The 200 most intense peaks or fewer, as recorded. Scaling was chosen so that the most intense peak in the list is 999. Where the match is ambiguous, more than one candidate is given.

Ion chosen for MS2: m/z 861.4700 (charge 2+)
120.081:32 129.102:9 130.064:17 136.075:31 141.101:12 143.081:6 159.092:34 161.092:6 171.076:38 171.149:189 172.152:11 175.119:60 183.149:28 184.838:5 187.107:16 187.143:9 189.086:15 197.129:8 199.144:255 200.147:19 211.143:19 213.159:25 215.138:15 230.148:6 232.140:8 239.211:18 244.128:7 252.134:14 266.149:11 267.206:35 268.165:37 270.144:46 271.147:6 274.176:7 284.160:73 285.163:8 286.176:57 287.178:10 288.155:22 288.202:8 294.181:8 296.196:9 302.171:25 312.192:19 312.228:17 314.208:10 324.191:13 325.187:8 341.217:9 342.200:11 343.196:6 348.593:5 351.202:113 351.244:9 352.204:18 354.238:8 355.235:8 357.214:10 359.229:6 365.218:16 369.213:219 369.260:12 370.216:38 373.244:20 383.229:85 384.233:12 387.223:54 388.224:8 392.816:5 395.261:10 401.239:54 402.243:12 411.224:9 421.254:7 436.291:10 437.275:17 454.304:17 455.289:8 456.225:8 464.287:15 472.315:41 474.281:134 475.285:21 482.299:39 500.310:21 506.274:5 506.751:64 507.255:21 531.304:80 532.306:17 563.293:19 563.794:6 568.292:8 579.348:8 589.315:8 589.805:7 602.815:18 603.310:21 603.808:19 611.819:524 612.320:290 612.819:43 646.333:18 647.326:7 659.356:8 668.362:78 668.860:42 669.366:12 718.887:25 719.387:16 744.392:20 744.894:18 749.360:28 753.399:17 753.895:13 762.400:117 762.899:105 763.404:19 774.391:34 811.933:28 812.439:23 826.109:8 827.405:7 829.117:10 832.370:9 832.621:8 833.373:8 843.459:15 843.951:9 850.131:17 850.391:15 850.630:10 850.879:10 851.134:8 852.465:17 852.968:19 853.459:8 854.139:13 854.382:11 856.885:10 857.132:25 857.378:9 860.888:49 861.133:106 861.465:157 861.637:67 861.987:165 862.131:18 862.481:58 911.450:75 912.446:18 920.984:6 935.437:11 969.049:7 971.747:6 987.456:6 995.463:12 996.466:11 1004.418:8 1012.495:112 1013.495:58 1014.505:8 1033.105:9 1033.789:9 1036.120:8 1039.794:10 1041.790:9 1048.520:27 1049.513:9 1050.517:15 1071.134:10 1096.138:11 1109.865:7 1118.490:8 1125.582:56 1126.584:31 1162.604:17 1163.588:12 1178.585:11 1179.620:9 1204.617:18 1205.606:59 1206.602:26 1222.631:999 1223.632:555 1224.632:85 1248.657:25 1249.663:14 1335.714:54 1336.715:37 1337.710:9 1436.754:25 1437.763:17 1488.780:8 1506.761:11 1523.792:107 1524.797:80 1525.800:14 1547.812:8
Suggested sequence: VVSTLPITHQD(+57.02)WLR, probability 90%
Formula: C78H124N22O22; Monoisotopic mass: 1720.9261 Da; Precursor error: -0.4 ppm; Bonds covered: 13 of 13; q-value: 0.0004; Observed mass: 1720.925 Da; Order not fixed by the main ion series: none
Marked peaks: 159.092 W immonium, 161.092 internal ST-CO, 171.076 internal ST-H2O, 171.149 a2, 172.152 a2 M+1, 175.119 y1, 183.149 internal LP-CO, 187.107 internal VS, 187.143 internal TL-CO, 189.086 internal ST, 197.129 internal TL-H2O, 199.144 b2, 200.147 b2 M+1, 211.143 internal LP, 215.138 internal TL, 268.165 b3-H2O, 270.144 internal VST-H2O, 271.147 internal VST-H2O M+1, 284.160 internal STL-H2O, 285.163 internal STL-H2O M+1, 286.176 b3, 287.178 b3 M+1, 288.155 internal VST, 288.202 y2, 294.181 internal TLP-H2O, 302.171 internal STL, 312.192 internal TLP, 359.229 a4, 369.213 b4-H2O, 370.216 b4-H2O M+1, 387.223 b4, 388.224 b4 M+1, 401.239 internal VSTL, 402.243 internal VSTL M+1, 472.315 a5, 474.281 y3, 475.285 y3 M+1, 482.299 b5-H2O, 500.310 b5, 506.751 y7++, 507.255 y7++ M+1, 563.293 y8++, 563.794 y8++ M+1, 579.348 b6-H2O, 602.815 y9-H2O++, 603.310 y9-NH3++, 603.808 y9-NH3++ M+1, 611.819 y9++, 612.320 y9++ M+1, 612.819 y9++ M+2, 646.333 y4, 659.356 y10-H2O++, 668.362 y10++, 668.860 y10++ M+1, 669.366 y10++ M+2, 718.887 y11++, 719.387 y11++ M+1, 749.360 internal PITHQD(+57.02), 753.399 y12-H2O++, 753.895 y12-H2O++ M+1, 762.400 y12++, 762.899 y12++ M+1, 763.404 y12++ M+2, 774.391 y5, 811.933 y13++, 812.439 y13++ M+1, 852.465 prec-H2O++, 852.968 prec-H2O++ M+1, 861.465 prec++, 911.450 y6, 912.446 y6 M+1, 995.463 y7-NH3, 996.466 y7-NH3 M+1, 1012.495 y7, 1013.495 y7 M+1, 1014.505 y7 M+2, 1125.582 y8, 1126.584 y8 M+1, 1204.617 y9-H2O, 1205.606 y9-NH3, 1206.602 y9-NH3 M+1, 1222.631 y9, 1223.632 y9 M+1, 1224.632 y9 M+2, 1248.657 b11, 1249.663 b11 M+1, 1335.714 y10, 1336.715 y10 M+1, 1337.710 y10 M+2, 1436.754 y11, 1437.763 y11 M+1, 1506.761 y12-NH3, 1523.792 y12, 1524.797 y12 M+1, 1525.800 y12 M+2, 1547.812 b13

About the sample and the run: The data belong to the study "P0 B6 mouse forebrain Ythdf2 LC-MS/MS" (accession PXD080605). Sample species: Mus musculus. Conditions of this sample: strain: C57BL/6; material: forebrain; time: postnatal day 0; genotype: Mettl14 conditional knockout (Nestin-Cre); treatment: Ythdf2 antibody pull-down; extract: co-immunoprecipitation, in-gel digest. Enzyme: trypsin. Note that the data were acquired on Q Exactive Plus with HCD fragmentation.